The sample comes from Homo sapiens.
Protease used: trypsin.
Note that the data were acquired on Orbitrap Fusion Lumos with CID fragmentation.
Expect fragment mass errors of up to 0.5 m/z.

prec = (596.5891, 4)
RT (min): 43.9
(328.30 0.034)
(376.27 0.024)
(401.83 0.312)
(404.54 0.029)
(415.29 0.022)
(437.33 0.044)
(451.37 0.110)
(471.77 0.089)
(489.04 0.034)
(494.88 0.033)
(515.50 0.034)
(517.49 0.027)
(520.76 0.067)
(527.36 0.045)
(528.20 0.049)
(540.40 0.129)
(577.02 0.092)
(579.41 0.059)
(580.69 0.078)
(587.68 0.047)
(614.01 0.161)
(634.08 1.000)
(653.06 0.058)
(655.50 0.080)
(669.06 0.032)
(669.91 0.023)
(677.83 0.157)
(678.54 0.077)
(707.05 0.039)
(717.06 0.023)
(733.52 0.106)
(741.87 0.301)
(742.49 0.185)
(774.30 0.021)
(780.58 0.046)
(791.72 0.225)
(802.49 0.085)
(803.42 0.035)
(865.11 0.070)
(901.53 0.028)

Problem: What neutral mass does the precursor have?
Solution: 2382.327 Da, which is the difference m/z − 1.00728 multiplied by 4.

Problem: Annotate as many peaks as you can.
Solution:
540.40: y7++
614.01: y8++
677.83: y9++
741.87: y10++
791.72: y11++
865.11: y12++
577.02: y12+++
527.36: b3+
655.50: b4+
802.49: b5+
401.83: b5++
901.53: b6+
451.37: b6++
579.41: b8++
653.06: b9++
803.42: b5+ M+1

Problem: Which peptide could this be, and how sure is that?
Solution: [+229.1629]-ALLQM[+15.9949]VQQFGVDFEK[+229.1629]R, 99%

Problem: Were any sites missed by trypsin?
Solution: The enzyme failed to cut after K15, giving a count of 1.